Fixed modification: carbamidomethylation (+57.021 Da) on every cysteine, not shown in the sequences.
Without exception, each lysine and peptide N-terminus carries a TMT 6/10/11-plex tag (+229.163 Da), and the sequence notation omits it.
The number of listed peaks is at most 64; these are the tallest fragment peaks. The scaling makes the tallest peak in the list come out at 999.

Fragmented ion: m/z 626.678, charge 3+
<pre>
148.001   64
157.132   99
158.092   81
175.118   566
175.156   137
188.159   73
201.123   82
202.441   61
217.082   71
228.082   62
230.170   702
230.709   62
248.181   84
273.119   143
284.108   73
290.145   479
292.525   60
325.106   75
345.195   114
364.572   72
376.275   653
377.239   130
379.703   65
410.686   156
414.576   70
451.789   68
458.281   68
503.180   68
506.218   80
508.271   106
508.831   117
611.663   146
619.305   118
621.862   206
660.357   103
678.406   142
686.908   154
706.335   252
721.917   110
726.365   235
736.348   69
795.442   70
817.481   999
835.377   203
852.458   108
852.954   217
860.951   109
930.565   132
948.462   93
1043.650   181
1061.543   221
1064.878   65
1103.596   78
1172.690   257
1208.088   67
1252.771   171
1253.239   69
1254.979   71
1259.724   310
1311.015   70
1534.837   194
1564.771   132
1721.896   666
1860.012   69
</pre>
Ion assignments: 175.118 y1 +R, 290.145 y2 +D, 506.218 y4 +SE, 619.305 y5 +L, 706.335 y6 +S, 835.377 y7 +E, 948.462 y8 +I, 1061.543 y9 +L, 345.195 b1 +D, 817.481 b3 +KD, 930.565 b4 +L, 1043.650 b5 +I, 1172.690 b6 +E, 1259.724 b7 +S, 686.908 b8++ +L, 852.458 b11++ +SED, 158.092 y1-NH3, 273.119 y2-NH3, 201.123 int SL, 217.082 int ES, 230.170 tag ion, 852.954 b11++ isotope
Match: DKDLIESLSEDR, 99%
Formula: C74[13C]8H138N18[15N]2O29 | Calculated monoisotopic mass: 1877.0148 Da | Matched intensity: 51% | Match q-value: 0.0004 | From protein: RB1-inducible coiled-coil protein 1 (Rb1cc1, Q9ESK9) | Protein positions: 1360-1371 | Protein's organism: Mus musculus | Stretches of unproven order: K2-D3, S9-E10

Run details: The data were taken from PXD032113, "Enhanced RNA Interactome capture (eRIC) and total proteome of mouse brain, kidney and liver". The sample originates from Mus musculus. Digestion of the proteins employed trypsin. The peptides were measured on Orbitrap Fusion Lumos.